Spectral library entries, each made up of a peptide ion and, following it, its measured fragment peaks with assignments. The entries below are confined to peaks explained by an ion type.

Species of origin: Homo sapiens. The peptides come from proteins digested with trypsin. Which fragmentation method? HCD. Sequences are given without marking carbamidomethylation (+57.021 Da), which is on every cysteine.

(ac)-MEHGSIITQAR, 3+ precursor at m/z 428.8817
	827.472	2 "y8-H2O"
	810.372	3 "b7"
	697.294	20 "b6"
	679.284	35 "b6-H2O"
	669.299	8 "a6"
	588.345	18 "y5"
	584.211	38 "b5"
	570.332	4 "y5-H2O"
	566.201	27 "b5-H2O"
	556.219	4 "a5"
	497.180	15 "b4"
	482.771	2 "y9-H2O++"
	475.261	100 "y4"
	458.236	4 "y4-NH3"
	457.252	3 "y4-H2O"
	440.158	12 "b3"
	423.214	4 "parent-H2O+++ M+1"
	422.879	2 "parent-H2O+++"
	412.162	3 "a3"
	411.163	2 "internal EHGS"
	374.213	24 "y3"
	357.185	4 "y3-NH3"
	356.203	2 "y3-H2O"
	301.149	2 "internal TQA"
	285.670	2 "y5-H2O++"
	267.109	4 "internal EH"
	249.098	3 "internal EH-H2O"
	246.155	11 "y2"
	238.134	3 "y4++"
	230.112	4 "internal TQ"
	229.129	4 "y2-NH3"
	227.174	3 "internal II"
	215.138	2 "internal IT"
	212.102	2 "internal TQ-H2O"
	199.180	6 "internal II-CO"
	195.087	2 "internal HG"
	187.143	2 "internal IT-CO"
	175.118	14 "y1"
	174.057	3 "b1"
	158.092	4 "y1-NH3"
	146.063	4 "a1"
	110.071	7 "H immonium"
Assignment confidence: near certain, 99%

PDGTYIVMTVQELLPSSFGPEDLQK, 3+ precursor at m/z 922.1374
	1447.721	11 "b13"
	1429.708	2 "b13-H2O"
	1334.640	32 "b12"
	1316.636	2 "b12-H2O"
	1204.593	100 "y11"
	1197.626	2 "y21++"
	1187.580	5 "b11-H2O"
	1186.584	5 "y11-H2O"
	1107.537	12 "y10"
	1077.535	21 "b10"
	1059.525	16 "b10-H2O"
	1049.535	2 "a10"
	1020.505	13 "y9"
	978.466	17 "b9"
	960.454	8 "b9-H2O"
	933.468	11 "y8"
	877.416	14 "b8"
	786.405	22 "y7"
	746.378	22 "b7"
	729.384	12 "y6"
	647.307	18 "b6"
	602.799	24 "y11++"
	593.795	2 "y11-H2O++"
	534.223	2 "b5"
	503.285	2 "y4"
	458.228	2 "internal TVQE"
	388.257	5 "y3"
	371.195	6 "internal QEL"
	357.178	5 "internal VQE"
	353.185	2 "internal QEL-H2O"
	329.184	2 "internal TVQ"
	258.110	31 "internal QE"
	243.135	6 "internal EL"
	242.152	5 "internal LQ"
	240.100	2 "internal QE-H2O"
	230.115	2 "internal QE-CO"
	229.120	3 "internal DL"
	228.135	8 "internal VQ"
	211.146	9 "internal LP"
	201.125	9 "internal TV"
	185.093	6 "a2"
	183.151	9 "internal LP-CO"
	147.114	12 "y1"
	136.077	6 "Y immonium"
	130.087	7 "y1-NH3"
	129.103	6 "y1-H2O"
	120.082	16 "F immonium"
	102.056	11 "E immonium"
	101.072	13 "Q immonium"
Assignment confidence: near certain, 99%

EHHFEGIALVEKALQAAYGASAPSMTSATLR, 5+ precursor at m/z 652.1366
	1262.623	8 "b11"
	1133.577	13 "b10"
	1121.556	4 "y11"
	1103.560	11 "y11-H2O"
	1103.066	6 "b21-H2O++"
	1034.516	23 "b9"
	1033.534	10 "b19++ M+1"
	1033.032	6 "b19++"
	1016.506	8 "b9-H2O"
	1004.516	8 "b18++"
	963.495	100 "y9"
	945.486	27 "y9-H2O"
	924.974	5 "y19-H2O++"
	922.990	56 "b17++"
	921.426	27 "b8"
	914.482	20 "b17-NH3++"
	913.984	12 "b17-H2O++"
	903.413	6 "b8-H2O"
	887.471	32 "b16++"
	878.461	9 "b16-H2O++"
	866.443	49 "y8"
	851.953	20 "b15++"
	850.385	19 "b7"
	848.431	7 "y8-H2O"
	843.452	7 "b15-H2O++ M+1"
	842.948	5 "b15-H2O++"
	787.922	12 "b14++"
	779.411	38 "y7"
	737.303	11 "b6"
	731.379	8 "b13++"
	722.377	4 "b13-H2O++"
	719.295	5 "b6-H2O"
	689.355	8 "b19+++ M+1"
	689.023	4 "b19+++"
	680.275	5 "b5"
	670.012	4 "b18+++"
	648.370	76 "y6"
	631.818	5 "b11++"
	615.661	8 "b17+++"
	592.320	19 "b16+++ M+1"
	591.983	15 "b16+++"
	568.302	15 "b15+++"
	567.292	10 "b10++"
	547.322	59 "y5"
	517.760	25 "b9++"
	508.758	4 "b9-H2O++"
	482.252	82 "y9++"
	473.246	18 "y9-H2O++"
	461.216	25 "b8++"
	460.289	23 "y4"
	425.697	11 "b7++"
	417.183	6 "internal PSMT"
	404.165	8 "b3"
	389.252	15 "y3"
	386.158	6 "b3-H2O"
	363.167	4 "internal AAYG"
	316.133	5 "internal PSM"
	298.123	6 "internal PSM-H2O"
	292.130	8 "internal AYG"
	288.204	5 "y2"
	267.110	10 "b2"
	221.092	11 "internal YG"
	216.099	5 "internal GAS"
	198.088	17 "internal GAS-H2O"
	185.093	16 "internal PS"
	175.120	9 "y1"
	167.082	7 "internal PS-H2O"
	157.098	11 "internal PS-CO"
	136.076	75 "Y immonium"
	120.081	7 "F immonium"
Assignment confidence: very likely, 95%

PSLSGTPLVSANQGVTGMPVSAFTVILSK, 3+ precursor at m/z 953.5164
	1697.862	3 "b18"
	1450.791	10 "y14"
	1408.756	3 "b15"
	1349.749	11 "y13"
	1309.678	4 "b14"
	1292.718	6 "y12"
	1252.663	2 "b13"
	1161.689	100 "y11"
	1124.608	2 "b12"
	1065.628	2 "y10 M+1"
	1064.633	1 "y10"
	1010.556	5 "b11"
	992.553	2 "b11-H2O"
	965.569	21 "y9"
	939.515	4 "b10"
	878.539	11 "y8"
	852.483	41 "b9"
	834.472	22 "b9-H2O"
	807.499	12 "y7"
	753.409	6 "b8"
	735.406	10 "b8-H2O"
	660.432	4 "y6"
	622.317	1 "b7-H2O"
	581.348	15 "y11++"
	559.383	2 "y5"
	543.278	24 "b6"
	525.268	27 "b6-H2O"
	502.263	1 "internal PVSAF"
	468.281	2 "internal PLVSA"
	460.311	9 "y4"
	385.209	2 "b4"
	367.198	2 "b4-H2O"
	347.229	8 "y3"
	298.177	4 "b3"
	284.161	4 "internal PVS"
	280.166	4 "b3-H2O"
	273.121	1 "internal SAN"
	243.109	3 "internal NQ"
	234.145	5 "y2"
	211.145	1 "internal PL"
	197.129	7 "internal PV"
	169.134	12 "internal PV-CO"
	167.082	1 "b2-H2O"
	147.113	1 "y1"
Assignment confidence: near certain, 99%